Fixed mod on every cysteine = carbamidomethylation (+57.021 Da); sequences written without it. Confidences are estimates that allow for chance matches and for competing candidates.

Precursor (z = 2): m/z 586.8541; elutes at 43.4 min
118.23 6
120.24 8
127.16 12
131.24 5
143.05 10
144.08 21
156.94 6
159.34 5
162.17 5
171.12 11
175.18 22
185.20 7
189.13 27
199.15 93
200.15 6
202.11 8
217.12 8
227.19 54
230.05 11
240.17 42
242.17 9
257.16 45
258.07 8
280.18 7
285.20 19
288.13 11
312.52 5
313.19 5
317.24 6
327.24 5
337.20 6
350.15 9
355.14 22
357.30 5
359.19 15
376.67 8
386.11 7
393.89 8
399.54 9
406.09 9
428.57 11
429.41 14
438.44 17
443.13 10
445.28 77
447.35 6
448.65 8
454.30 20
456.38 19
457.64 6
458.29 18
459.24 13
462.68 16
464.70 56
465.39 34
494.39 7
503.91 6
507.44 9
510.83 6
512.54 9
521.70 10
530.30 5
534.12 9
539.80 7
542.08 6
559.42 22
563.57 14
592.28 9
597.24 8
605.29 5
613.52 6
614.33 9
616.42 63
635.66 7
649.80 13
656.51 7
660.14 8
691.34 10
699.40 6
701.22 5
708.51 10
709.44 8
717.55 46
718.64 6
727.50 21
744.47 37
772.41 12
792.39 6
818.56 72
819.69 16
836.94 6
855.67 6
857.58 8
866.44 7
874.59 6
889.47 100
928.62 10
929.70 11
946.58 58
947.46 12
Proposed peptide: LIQTTGTVALR [99%]
Modifications: none; Formula: C51H93N15O16; Precursor error: +1.0 ppm; Matched intensity: 36%; Backbone bonds with an ion: 9 of 10; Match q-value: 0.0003; Protein match: Elongation factor 4 (lepA, B7KR78); Species: Methylorubrum extorquens; Observed mass: 1171.694 Da; Order not shown by the fragments: none
Assignments: 175.18 = y1 | 199.15 = a2 | 227.19 = b2 | 288.13 = y2 | 327.24 = a3 | 337.20 = b3-H2O | 355.14 = b3 | 359.19 = y3 | 456.38 = b4 | 458.29 = y4 | 559.42 = y5 | 614.33 = b6 | 616.42 = y6 | 699.40 = y7-H2O | 717.55 = y7 | 718.64 = y7 13C | 818.56 = y8 | 819.69 = y8 13C | 857.58 = a9 | 946.58 = y9 | 947.46 = y9 13C

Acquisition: The material is from Methylorubrum extorquens PA1. Sample conditions: strain: PA1; material: bacterial cells. Enzymatic digestion was performed using trypsin. Acquired on Orbitrap Fusion with HCD. Expect fragment mass errors of up to 0.5 m/z.